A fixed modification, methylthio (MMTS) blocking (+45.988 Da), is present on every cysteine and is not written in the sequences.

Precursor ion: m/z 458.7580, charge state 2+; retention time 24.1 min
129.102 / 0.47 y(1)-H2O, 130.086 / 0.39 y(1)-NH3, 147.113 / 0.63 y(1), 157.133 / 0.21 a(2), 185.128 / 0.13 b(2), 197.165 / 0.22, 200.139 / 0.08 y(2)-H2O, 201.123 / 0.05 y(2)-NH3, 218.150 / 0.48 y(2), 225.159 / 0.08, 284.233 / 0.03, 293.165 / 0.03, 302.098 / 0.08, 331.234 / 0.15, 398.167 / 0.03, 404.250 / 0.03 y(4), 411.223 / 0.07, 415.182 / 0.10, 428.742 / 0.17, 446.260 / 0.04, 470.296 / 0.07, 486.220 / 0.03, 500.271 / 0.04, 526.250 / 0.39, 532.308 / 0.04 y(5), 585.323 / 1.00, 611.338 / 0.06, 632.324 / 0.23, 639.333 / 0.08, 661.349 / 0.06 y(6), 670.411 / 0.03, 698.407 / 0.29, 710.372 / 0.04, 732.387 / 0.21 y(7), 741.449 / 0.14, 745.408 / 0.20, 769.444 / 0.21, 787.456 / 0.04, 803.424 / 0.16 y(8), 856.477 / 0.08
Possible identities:
1. LAAEQSVAK (secure, 99%)
Error: -1.2 ppm; Precursor neutral mass: 915.501 Da

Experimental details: The specimen is from Marchantia polymorpha. Enzyme used for proteolysis: trypsin. Fragmentation: HCD; instrument: Orbitrap Exploris 480.